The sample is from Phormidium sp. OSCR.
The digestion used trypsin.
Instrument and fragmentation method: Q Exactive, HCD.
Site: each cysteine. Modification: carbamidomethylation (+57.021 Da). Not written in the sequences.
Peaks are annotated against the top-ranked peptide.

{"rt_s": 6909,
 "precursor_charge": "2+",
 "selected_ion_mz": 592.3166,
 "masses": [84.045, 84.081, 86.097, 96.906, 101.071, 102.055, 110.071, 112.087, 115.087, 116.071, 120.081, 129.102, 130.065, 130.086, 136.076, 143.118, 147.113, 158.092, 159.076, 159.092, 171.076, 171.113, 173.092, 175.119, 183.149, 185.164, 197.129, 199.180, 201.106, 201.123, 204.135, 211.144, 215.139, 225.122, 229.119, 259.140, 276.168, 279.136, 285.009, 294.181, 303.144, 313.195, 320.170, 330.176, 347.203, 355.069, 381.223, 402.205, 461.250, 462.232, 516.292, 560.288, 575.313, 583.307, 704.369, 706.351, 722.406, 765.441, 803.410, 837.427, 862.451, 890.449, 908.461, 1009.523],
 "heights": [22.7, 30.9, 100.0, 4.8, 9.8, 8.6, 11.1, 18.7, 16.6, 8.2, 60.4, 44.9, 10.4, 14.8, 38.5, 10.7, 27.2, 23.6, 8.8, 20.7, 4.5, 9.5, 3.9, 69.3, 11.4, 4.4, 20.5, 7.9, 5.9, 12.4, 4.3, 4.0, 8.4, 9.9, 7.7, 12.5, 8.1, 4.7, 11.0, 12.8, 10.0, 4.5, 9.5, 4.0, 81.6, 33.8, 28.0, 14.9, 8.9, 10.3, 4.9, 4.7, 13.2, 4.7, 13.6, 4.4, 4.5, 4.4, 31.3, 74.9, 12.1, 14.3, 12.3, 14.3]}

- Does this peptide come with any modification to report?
  Yep: cyclisation to pyroglutamate on the N-terminus.

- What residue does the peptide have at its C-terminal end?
  R (arginine).

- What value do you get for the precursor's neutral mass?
  Neutral mass = 2 × (m/z − 1.00728) = 1182.619 Da.

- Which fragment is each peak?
  - a1+, 84.05
- imm. L/I, 86.10
- imm. Q, 101.07
- imm. R-NH3, 112.09
- y1-NH3+, 158.09
- AT internal, 173.09
- y1+, 175.12
- a2+, 197.13
- ID-CO internal, 201.12
- b2+, 225.12
- ID internal, 229.12
- y2-NH3+, 259.14
- y2+, 276.17
- y3-NH3+, 330.18
- y3+, 347.20
- b3+, 381.22
- y7++, 402.21
- b4-NH3+, 461.25
- y4+, 462.23
- y5+, 575.31
- precursor-H2O++, 583.31
- y6+, 706.35
- b6+, 722.41
- y7+, 803.41
- b7+, 837.43
- b8-H2O+, 890.45
- b8+, 908.46
- b9+, 1009.52

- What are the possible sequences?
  {"(pyro)-QLRPMIDATR": 0.99}

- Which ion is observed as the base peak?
  m/z 86.097 is identified as imm. L/I, representing the immonium ion of leucine or isoleucine.

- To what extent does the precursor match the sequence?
  Compared with the calculated m/z (592.3162), the error amounts to +0.6 ppm.